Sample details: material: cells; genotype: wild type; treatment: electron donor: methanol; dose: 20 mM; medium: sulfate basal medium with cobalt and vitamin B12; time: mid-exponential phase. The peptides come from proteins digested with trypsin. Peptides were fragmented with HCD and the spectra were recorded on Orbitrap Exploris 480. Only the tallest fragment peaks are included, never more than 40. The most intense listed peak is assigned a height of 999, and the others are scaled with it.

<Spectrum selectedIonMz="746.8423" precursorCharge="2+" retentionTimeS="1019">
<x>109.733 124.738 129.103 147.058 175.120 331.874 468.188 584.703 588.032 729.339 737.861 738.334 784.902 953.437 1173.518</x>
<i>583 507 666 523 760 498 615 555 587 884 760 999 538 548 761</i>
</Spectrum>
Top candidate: YRASMEQSYMAR 0.90
Calculated monoisotopic mass: 1491.6599 Da | Precursor error: +6.8 ppm | Matched intensity: 26% | Bond coverage: 3 of 11 | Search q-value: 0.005 | From protein: Pyruvate:ferredoxin oxidoreductase (nifJ, A0A4P6HK05) | Residues: 1147-1158 | Observed mass: 1491.670 Da | Residues whose order the peaks leave open: Y1-R2, A3-E6, Q7-A11
Fragment annotation: 175.120 is y1, 1173.518 is y10, 738.334 is b6